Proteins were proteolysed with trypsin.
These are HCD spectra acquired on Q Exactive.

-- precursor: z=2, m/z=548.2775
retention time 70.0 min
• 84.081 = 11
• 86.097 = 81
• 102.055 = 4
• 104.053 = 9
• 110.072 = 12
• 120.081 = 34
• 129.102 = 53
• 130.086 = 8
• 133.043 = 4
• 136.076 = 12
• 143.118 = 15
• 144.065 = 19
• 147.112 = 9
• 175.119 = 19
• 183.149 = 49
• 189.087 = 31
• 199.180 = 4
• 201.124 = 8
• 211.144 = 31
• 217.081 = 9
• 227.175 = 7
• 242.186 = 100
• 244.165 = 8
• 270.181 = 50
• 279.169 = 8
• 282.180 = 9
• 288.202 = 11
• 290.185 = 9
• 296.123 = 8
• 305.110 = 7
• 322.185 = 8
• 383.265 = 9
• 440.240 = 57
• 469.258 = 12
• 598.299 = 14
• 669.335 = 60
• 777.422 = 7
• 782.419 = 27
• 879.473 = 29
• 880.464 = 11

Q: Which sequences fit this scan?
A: DTPLAEFFR
Chance of being right: 99%

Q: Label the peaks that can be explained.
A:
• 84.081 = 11 [n/a]
• 86.097 = 81 [immonium L/I]
• 102.055 = 4 [immonium E]
• 104.053 = 9 [n/a]
• 110.072 = 12 [n/a]
• 120.081 = 34 [immonium F]
• 129.102 = 53 [n/a]
• 130.086 = 8 [n/a]
• 133.043 = 4 [n/a]
• 136.076 = 12 [n/a]
• 143.118 = 15 [n/a]
• 144.065 = 19 [n/a]
• 147.112 = 9 [n/a]
• 175.119 = 19 [y1]
• 183.149 = 49 [internal-PL-CO]
• 189.087 = 31 [a2]
• 199.180 = 4 [n/a]
• 201.124 = 8 [n/a]
• 211.144 = 31 [internal-PL]
• 217.081 = 9 [b2]
• 227.175 = 7 [n/a]
• 242.186 = 100 [n/a]
• 244.165 = 8 [n/a]
• 270.181 = 50 [n/a]
• 279.169 = 8 [n/a]
• 282.180 = 9 [internal-PLA]
• 288.202 = 11 [n/a]
• 290.185 = 9 [n/a]
• 296.123 = 8 [b3-H2O]
• 305.110 = 7 [n/a]
• 322.185 = 8 [y2]
• 383.265 = 9 [n/a]
• 440.240 = 57 [y7^2]
• 469.258 = 12 [y3]
• 598.299 = 14 [y4]
• 669.335 = 60 [y5]
• 777.422 = 7 [n/a]
• 782.419 = 27 [y6]
• 879.473 = 29 [y7]
• 880.464 = 11 [n/a]

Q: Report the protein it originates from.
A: Tudor domain-containing protein 7 (PSYICH_LOCUS548, A0A9P0CGF7), residues 803 to 811.

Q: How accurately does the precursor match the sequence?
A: Theoretical m/z = 548.2771, thus error = +0.7 ppm.